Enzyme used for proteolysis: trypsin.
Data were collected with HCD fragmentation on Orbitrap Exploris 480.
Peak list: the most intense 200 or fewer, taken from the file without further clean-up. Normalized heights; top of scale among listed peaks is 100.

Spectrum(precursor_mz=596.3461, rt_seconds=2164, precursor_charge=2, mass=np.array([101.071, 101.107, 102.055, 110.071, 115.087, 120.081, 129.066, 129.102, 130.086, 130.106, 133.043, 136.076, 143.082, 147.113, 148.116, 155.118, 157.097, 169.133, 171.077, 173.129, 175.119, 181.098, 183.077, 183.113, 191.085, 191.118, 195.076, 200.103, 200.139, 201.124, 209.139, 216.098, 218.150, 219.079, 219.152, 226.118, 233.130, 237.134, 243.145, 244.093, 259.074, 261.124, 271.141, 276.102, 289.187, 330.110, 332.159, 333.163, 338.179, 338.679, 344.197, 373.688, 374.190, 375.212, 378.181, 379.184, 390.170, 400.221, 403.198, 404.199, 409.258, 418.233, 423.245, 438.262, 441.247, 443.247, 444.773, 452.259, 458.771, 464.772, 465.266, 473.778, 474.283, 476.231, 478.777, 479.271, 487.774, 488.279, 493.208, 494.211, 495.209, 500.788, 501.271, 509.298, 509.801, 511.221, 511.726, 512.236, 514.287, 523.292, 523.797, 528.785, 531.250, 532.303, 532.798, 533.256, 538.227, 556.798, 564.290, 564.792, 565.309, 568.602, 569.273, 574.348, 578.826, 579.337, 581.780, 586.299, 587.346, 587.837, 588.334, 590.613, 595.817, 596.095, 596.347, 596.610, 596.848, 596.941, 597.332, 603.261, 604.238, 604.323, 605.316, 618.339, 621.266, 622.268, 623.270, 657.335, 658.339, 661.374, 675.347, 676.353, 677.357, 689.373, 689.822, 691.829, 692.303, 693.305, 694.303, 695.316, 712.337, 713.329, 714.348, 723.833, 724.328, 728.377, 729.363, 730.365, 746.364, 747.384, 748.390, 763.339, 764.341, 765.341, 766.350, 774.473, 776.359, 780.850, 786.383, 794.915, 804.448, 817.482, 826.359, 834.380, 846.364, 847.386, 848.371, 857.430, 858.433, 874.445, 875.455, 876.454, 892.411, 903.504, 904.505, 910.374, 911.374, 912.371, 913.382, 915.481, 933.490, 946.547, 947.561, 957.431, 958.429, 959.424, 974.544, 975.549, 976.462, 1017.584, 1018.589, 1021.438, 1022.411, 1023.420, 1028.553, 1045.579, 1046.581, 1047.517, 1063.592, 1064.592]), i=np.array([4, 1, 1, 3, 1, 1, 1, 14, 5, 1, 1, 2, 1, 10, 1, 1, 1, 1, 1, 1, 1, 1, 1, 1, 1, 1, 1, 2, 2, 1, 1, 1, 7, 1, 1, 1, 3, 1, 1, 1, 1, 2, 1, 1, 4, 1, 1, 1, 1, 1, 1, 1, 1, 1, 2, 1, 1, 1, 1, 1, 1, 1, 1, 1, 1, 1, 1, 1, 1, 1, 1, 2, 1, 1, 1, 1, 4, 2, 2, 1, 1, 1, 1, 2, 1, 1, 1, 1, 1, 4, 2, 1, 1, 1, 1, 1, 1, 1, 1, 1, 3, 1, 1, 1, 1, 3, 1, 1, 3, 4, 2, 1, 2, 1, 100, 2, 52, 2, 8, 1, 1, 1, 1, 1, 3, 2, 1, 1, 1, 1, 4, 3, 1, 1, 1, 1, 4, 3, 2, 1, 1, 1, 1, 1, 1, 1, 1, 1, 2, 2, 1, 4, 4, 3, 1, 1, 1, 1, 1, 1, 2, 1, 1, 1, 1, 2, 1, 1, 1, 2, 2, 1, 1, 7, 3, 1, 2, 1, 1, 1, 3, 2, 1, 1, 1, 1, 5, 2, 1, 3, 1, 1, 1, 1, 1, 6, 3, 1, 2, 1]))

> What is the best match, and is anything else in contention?
- AFRKASLEAAK: firm, 99%

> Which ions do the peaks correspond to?
101.107 imm(K), 102.055 imm(E), 120.081 imm(F), 129.102 y1-H2O, 130.086 y1-NH3, 130.106 y1-H2O+i, 147.113 y1, 148.116 y1+i, 191.118 a2, 200.139 y2-H2O, 201.124 y2-NH3, 218.150 y2, 219.152 y2+i, 289.187 y3, 375.212 b3, 400.221 y4-H2O, 418.233 y4, 443.247 b8-H2O^2, 452.259 b8^2, 487.774 b9^2, 488.279 b9^2+i, 514.287 y5-NH3, 523.292 b10^2, 523.797 b10^2+i, 574.348 b5, 587.346 parent-H2O^2, 587.837 parent-NH3^2, 588.334 parent-NH3^2+i, 596.347 parent^2, 596.848 parent^2+i, 618.339 y6, 661.374 b6, 817.482 y8, 903.504 b8, 904.505 b8+i, 946.547 a9, 974.544 b9, 975.549 b9+i, 1017.584 a10, 1018.589 a10+i, 1028.553 b10-NH3, 1045.579 b10, 1046.581 b10+i
Probably mixed in: KNTPYAAQM(ox)AAQDC(cam)AK [z=3] - 243.145 b2, 378.181 y3, 441.247 b4, 493.208 y4, 621.266 y5, 675.347 b6, 692.303 y6, 763.339 y7, 874.445 b8, 910.374 y8